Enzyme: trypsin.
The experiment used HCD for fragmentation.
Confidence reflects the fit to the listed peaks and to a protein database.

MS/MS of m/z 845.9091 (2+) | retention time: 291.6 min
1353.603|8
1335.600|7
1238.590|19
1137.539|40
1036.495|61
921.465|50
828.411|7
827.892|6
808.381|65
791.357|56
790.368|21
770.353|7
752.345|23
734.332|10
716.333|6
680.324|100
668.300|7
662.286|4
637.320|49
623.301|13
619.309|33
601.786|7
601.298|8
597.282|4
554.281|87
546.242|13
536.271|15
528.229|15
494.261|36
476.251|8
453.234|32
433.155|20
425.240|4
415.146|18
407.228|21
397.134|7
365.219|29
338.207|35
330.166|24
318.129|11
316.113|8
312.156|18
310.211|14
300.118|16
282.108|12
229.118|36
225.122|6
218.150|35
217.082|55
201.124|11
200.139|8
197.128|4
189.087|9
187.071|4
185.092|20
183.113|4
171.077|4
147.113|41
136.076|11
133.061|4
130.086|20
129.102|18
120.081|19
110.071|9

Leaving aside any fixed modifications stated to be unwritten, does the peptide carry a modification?
Yes. Mods: cyclisation to pyroglutamate on the N-terminus.

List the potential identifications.
[Gln->pyro-Glu]-QLLDTTDIQGEEFAK
Posterior probability: 99%
Not ruled out: none close

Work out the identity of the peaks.
120.081  F immonium
129.102  y1-H2O
130.086  y1-NH3
147.113  y1
187.071  int GE
189.087  int DT-CO
197.128  a2
200.139  y2-H2O
201.124  y2-NH3
217.082  int DT
218.150  y2
225.122  b2
229.118  int LD
300.118  int DTT-H2O
310.211  a3
312.156  int LDT-H2O
316.113  int GEE
318.129  int DTT
330.166  int LDT
338.207  b3
365.219  y3
425.240  a4
433.155  int DTTD
453.234  b4
476.251  y4-H2O
494.261  y4
536.271  b5-H2O
554.281  b5
623.301  y5
637.320  b6-H2O
668.300  y12-H2O 2+
680.324  y6
752.345  b7-H2O
770.353  b7
790.368  y7-H2O
791.357  y7-NH3
808.381  y7
921.465  y8
1036.495  y9
1137.539  y10
1238.590  y11
1335.600  y12-H2O
1353.603  y12

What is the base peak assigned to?
At m/z 680.324 the ion is y6, which denotes the last 6 residues (GEEFAK), charge 1+.

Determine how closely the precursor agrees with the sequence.
theoretical_mz=845.9121; error=-3.6 ppm.

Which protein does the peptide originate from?
Receptor-interacting serine/threonine-protein kinase 2 (RIPK2, O43353), residues 489 to 503.

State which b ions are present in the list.
b2, b3, b4, b5 and b7.